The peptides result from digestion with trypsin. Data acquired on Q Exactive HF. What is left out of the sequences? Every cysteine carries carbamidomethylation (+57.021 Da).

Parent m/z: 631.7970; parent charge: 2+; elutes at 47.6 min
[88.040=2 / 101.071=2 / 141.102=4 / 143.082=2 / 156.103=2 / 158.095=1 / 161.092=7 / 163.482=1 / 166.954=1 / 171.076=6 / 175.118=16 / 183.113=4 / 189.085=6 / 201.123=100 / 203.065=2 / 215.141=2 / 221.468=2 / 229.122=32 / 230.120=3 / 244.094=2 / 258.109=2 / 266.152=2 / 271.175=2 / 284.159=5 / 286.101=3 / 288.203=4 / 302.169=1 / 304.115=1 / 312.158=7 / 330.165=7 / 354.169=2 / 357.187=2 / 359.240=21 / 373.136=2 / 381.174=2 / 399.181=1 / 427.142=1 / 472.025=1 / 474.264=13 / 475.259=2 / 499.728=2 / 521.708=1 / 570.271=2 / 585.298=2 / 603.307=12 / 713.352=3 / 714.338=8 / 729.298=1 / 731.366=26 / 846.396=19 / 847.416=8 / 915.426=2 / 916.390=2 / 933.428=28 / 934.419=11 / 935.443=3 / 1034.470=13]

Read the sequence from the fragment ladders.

The precursor, m/z 631.7970 with charge state 2+, has neutral mass 1261.579 Da.

Beginning at water plus a proton (19.018), read the y ions from the C-terminus:
y1 175.118: +156.100 = R
y2 288.203: +113.085 = L/I
y3 359.240: +71.037 = A
y4 474.264: +115.024 = D
y5 603.307: +129.043 = E
y6 731.366: +128.059 = Q
y7 846.396: +115.030 = D
y8 933.428: +87.032 = S
y9 1034.470: +101.042 = T
Gap between the last y ion and the whole peptide (MH+): 228.12 = possibly D + L/I, or E + V

b-ion ladder, read starting at the N-terminus, from a single proton (1.007):
b2 229.122: +228.115 = possibly D + L/I, or E + V
b3 330.165: +101.043 = T

These steps get as far as <228.115>TSDQEDALR, leaving the gaps open. Any L could be I.

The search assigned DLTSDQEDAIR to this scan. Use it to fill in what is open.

The gap of 228.115 is DL, calculated 228.111.
Peptide mass: 1261.579 Da (calculated).

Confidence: 0.99
Annotated peaks: 201.12 = a(2), 229.12 = b(2), 933.43 = y(8), 731.37 = y(6), 359.24 = y(3), 846.40 = y(7), 175.12 = y(1), 1034.47 = y(9), 474.26 = y(4), 603.31 = y(5), 714.34 = y(6)-NH3, 161.09 = int. TS-CO, 330.17 = b(3), 312.16 = b(3)-H2O, 189.09 = int. TS, 171.08 = int. TS-H2O, 288.20 = y(2), 286.10 = int. TSD-H2O, 713.35 = y(6)-H2O, 244.09 = int. DQ, 357.19 = y(6)-H2O(2+), 215.14 = int. LT, 88.04 = a(1), 101.07 = imm. Q, 203.07 = int. SD, 373.14 = int. DQE, 916.39 = y(8)-NH3, 585.30 = y(5)-H2O, 915.43 = y(8)-H2O, 258.11 = int. QE, 271.18 = y(2)-NH3, 302.17 = a(3), 399.18 = b(4)-H2O, 304.12 = int. TSD, 158.10 = y(1)-NH3